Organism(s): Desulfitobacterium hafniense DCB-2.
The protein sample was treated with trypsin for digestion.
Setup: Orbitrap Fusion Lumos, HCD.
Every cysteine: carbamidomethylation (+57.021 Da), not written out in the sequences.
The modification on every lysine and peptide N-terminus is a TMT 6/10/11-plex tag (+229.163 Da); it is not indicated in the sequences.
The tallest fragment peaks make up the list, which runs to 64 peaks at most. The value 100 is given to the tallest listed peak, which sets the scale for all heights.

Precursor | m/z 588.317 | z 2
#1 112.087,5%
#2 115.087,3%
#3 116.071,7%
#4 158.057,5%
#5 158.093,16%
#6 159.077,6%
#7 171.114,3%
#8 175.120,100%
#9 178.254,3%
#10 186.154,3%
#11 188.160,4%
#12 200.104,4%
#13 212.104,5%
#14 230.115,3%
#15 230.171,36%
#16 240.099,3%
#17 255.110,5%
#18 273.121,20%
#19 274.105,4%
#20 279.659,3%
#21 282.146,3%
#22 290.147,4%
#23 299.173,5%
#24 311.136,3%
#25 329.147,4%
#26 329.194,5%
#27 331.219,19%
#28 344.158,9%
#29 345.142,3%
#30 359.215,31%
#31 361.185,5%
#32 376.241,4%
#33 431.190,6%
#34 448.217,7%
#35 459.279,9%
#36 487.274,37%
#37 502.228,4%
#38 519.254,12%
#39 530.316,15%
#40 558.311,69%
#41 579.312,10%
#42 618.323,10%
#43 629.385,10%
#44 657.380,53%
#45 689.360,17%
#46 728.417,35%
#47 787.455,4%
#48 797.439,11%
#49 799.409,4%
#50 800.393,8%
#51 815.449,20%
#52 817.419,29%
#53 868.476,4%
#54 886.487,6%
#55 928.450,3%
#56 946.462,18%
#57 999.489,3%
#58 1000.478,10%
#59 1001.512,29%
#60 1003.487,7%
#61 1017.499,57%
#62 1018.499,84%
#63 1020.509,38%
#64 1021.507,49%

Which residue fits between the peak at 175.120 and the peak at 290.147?
The spacing of 115.027 matches aspartate (D), whose residue mass is 115.027.

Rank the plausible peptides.
EQAVASADR (confident)

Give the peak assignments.
112.087 -> imm R-NH3; 158.093 -> y1-NH3; 159.077 -> internal AS; 171.114 -> internal AV; 175.120 -> y1; 200.104 -> internal QA; 212.104 -> internal ASA-H2O; 230.115 -> internal ASA; 230.171 -> tag ion; 273.121 -> y2-NH3; 274.105 -> internal SAD; 290.147 -> y2; 299.173 -> internal QAV; 331.219 -> a1; 344.158 -> y3-NH3; 345.142 -> internal ASAD; 359.215 -> b1; 361.185 -> y3; 431.190 -> y4-NH3; 448.217 -> y4; 459.279 -> a2; 487.274 -> b2; 502.228 -> y5-NH3; 519.254 -> y5; 530.316 -> a3; 558.311 -> b3; 579.312 -> precursor-H2O²⁺; 618.323 -> y6; 629.385 -> a4; 657.380 -> b4; 689.360 -> y7; 728.417 -> b5; 787.455 -> a6; 797.439 -> b6-H2O; 799.409 -> y8-H2O; 800.393 -> y8-NH3; 815.449 -> b6; 817.419 -> y8; 868.476 -> b7-H2O; 886.487 -> b7; 1001.512 -> b8

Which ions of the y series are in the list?
y1, y2, y3, y4, y5, y6, y7 and y8.